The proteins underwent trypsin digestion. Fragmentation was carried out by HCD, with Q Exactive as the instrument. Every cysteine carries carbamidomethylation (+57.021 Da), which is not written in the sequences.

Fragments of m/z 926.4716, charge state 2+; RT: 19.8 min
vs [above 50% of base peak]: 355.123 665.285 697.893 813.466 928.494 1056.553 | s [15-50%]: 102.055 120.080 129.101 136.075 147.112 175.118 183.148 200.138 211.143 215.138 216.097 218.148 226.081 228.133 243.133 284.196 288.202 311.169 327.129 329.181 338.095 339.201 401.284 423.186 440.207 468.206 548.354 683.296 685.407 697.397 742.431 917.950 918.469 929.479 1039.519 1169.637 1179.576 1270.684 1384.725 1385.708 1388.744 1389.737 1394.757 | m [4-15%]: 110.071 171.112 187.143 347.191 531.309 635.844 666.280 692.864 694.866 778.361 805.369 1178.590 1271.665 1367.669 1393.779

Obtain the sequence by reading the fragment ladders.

Converting the precursor at m/z 926.4716 (2+) to neutral mass gives 1850.929 Da.

y ladder, starting at 19.018 for water plus a proton, read from the C-terminus:
y1 175.118: +156.100 = R
y2 288.202: +113.084 = L/I
y3 401.284: +113.082 = L/I
y4 548.354: +147.070 = F
y5 685.407: +137.053 = H
y6 742.431: +57.024 = G
y7 813.466: +71.035 = A
y8 928.494: +115.028 = D
y9 1056.553: +128.059 = Q
y10 1169.637: +113.084 = L/I
y11 1270.684: +101.047 = T
y12 1384.725: +114.041 = N
Last y -> MH+ (whole peptide): 467.21 = unidentified residues

For the b series, read from the N-terminus and start from a proton (1.007):
b(n) 226.081: +225.074 = unidentified residues
b(n) 355.123: +129.042 = E
b(n) 468.206: +113.083 = L/I
b(n) 683.296: +215.090 = tentatively N + T, or Q + S, order unknown

Partial sequence: [225.074]ELNTLQDAGHFLLR. I and L are not distinguished.

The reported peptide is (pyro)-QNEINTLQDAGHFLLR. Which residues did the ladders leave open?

(pyro)-QN weighs 225.075, for the gap of 225.074.
Its calculated mass is 1850.928 Da, and the precursor gives 1850.929.

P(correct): 0.99
Explained peaks:
  175.118 y1 +R
  288.202 y2 +L
  401.284 y3 +L
  548.354 y4 +F
  685.407 y5 +H
  742.431 y6 +G
  813.466 y7 +A
  928.494 y8 +D
  1056.553 y9 +Q
  1169.637 y10 +L
  1270.684 y11 +T
  635.844 y11++
  1384.725 y12 +N
  692.864 y12++
  226.081 b2 +(pyro)-QN
  355.123 b3 +E
  468.206 b4 +I
  683.296 b6 +NT
  1039.519 y9-NH3
  338.095 b3-NH3
  665.285 b6-H2O
  778.361 b7-H2O
  327.129 a3
  917.950 parent-NH3++
  187.143 TL-CO internal
  200.138 IN-CO internal
  215.138 TL internal
  216.097 NT internal
  228.133 IN internal
  243.133 EI internal
  311.169 INT-H2O internal
  329.181 INT internal
  102.055 immonium E
  110.071 immonium H
  120.080 immonium F